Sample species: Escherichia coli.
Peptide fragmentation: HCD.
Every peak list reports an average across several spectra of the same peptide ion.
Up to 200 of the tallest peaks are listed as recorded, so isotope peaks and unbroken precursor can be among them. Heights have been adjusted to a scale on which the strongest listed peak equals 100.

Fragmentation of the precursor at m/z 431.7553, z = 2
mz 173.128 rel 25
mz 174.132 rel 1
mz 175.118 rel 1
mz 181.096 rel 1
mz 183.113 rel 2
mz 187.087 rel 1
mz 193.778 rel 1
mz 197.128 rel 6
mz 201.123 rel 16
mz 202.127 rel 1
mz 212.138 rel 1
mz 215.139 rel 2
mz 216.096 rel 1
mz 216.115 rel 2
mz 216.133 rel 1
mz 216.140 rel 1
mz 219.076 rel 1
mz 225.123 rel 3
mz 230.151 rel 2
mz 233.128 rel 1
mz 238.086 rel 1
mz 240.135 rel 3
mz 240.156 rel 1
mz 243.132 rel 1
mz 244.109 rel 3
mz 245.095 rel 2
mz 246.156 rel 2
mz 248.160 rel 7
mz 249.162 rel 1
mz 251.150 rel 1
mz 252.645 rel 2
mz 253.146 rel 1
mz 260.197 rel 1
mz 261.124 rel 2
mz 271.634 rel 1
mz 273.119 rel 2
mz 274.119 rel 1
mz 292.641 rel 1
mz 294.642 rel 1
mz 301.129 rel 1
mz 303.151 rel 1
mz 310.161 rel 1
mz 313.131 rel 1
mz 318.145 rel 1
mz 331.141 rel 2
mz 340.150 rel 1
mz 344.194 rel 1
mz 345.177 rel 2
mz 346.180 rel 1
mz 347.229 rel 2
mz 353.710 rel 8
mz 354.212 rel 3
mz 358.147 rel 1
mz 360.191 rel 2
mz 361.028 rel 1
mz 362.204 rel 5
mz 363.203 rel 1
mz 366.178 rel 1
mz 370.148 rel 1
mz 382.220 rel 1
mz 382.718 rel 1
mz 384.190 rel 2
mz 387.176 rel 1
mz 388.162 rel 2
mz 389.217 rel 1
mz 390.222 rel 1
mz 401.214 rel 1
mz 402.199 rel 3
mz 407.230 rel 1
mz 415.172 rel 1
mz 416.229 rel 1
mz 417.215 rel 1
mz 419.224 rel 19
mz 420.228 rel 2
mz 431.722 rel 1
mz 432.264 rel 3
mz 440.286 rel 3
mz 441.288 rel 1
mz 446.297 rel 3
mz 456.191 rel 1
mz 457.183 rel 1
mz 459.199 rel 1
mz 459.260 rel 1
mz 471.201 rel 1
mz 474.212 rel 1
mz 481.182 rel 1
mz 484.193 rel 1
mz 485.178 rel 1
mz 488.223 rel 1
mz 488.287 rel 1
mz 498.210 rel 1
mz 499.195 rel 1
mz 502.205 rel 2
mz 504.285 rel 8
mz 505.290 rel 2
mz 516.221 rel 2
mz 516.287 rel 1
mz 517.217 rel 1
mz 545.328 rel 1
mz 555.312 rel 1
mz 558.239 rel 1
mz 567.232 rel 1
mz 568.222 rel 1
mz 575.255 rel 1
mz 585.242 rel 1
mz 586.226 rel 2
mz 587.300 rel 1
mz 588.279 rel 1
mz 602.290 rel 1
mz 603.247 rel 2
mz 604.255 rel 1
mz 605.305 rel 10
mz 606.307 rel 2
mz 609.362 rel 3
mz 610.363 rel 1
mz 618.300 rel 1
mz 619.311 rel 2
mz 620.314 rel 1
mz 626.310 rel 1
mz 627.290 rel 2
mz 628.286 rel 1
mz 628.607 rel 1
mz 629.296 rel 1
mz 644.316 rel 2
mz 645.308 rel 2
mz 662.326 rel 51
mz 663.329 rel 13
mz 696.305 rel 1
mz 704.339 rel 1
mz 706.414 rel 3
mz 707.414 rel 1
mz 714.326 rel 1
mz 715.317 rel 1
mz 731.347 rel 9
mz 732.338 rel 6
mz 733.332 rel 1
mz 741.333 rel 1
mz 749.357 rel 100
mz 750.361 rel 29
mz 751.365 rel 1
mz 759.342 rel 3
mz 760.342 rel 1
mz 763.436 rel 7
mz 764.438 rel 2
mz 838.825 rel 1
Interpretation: VGPYVVTK (0.90)
Mods: none
Calculated mass: 861.4960 Da
Matched intensity: 10%
From protein: 3-oxoacyl-[acyl-carrier-protein] synthase 1 (fabB, P0A953)
Taxon: Escherichia coli
Ions assigned: 215.139 [y4-NH3^2+]; 230.151 [y2-H2O]; 248.160 [y2]; 249.162 [y2 13C]; 347.229 [y3]; 353.710 [y6^2+]; 354.212 [y6^2+ 13C]; 382.220 [y7^2+]; 382.718 [y7^2+ 13C]; 389.217 [a4]; 417.215 [b4]; 446.297 [y4]; 488.287 [a5]; 516.287 [b5]; 609.362 [y5]; 610.363 [y5 13C]; 706.414 [y6]; 707.414 [y6 13C]; 763.436 [y7]; 764.438 [y7 13C]